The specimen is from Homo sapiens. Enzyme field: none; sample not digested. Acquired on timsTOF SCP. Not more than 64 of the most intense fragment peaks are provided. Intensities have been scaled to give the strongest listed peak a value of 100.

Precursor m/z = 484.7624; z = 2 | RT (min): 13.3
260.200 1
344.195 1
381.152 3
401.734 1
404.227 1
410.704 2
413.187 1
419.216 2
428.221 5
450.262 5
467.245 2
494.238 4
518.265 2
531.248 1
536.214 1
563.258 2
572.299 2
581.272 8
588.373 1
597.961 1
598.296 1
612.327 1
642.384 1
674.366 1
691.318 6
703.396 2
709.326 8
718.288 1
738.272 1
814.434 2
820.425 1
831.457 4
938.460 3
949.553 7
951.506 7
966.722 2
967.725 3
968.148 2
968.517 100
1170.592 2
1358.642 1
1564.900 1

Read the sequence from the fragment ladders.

The 2+ precursor at m/z 484.7624 corresponds to a neutral mass of 967.510 Da.

Beginning at water plus a proton (19.018), read the y ions from the C-terminus:
y2 260.200: +241.182 = perhaps K + L/I (order unknown)
y? 588.373: +328.173 = an unresolved gap
y? 703.396: +115.023 = D
y? 831.457: +128.061 = Q
From the last y ion up to MH+: 137.06 = H

Starting from a proton (1.007), the b series reads from the N-terminus:
b? 381.152: +380.145 = an unresolved gap
b? 494.238: +113.086 = L/I
b? 581.272: +87.034 = S
b? 709.326: +128.054 = Q
Step from the last b ion to MH+ less water: 241.18 = perhaps K + L/I (order unknown)

Sequence with mass gaps: HQDLSQ[241.182 Da]. Any L could be I.

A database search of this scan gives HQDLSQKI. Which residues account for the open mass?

241.182: KI, 241.179 by calculation
Total: 967.509 Da calculated, 967.510 Da from the precursor.

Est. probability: 0.99
Peak assignments:
  260.200 y2
  344.195 int. SQK
  381.152 b3
  410.704 b7-NH3 2+
  419.216 b7 2+
  494.238 b4
  563.258 b5-H2O
  581.272 b5
  588.373 y5
  691.318 b6-H2O
  703.396 y6
  709.326 b6
  814.434 y7-NH3
  831.457 y7
  968.517 p